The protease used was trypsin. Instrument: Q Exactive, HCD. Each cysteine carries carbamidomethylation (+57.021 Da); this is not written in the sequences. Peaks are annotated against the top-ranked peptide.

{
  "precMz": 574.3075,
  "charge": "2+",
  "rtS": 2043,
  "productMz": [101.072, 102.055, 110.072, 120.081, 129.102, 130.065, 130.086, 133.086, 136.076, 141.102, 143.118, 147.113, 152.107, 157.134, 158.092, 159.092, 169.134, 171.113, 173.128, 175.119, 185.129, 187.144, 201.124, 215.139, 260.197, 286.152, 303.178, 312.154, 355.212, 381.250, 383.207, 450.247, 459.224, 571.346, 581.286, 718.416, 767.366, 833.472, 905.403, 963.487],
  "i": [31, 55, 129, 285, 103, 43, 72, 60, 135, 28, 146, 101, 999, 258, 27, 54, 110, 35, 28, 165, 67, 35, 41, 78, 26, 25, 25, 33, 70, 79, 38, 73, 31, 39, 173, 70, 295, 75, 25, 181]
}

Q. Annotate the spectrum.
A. {"y5": 767.366, "imm. F": 120.081, "a2": 157.134, "y6": 963.487, "y4": 581.286, "y1": 175.119, "b3": 381.250, "y3": 450.247, "b2": 185.129, "imm. W": 159.092, "imm. Q": 101.072, "y1-NH3": 158.092, "y2": 303.178, "y2-NH3": 286.152}

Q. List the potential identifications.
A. AIK[Crotonyl]WMFQR [high]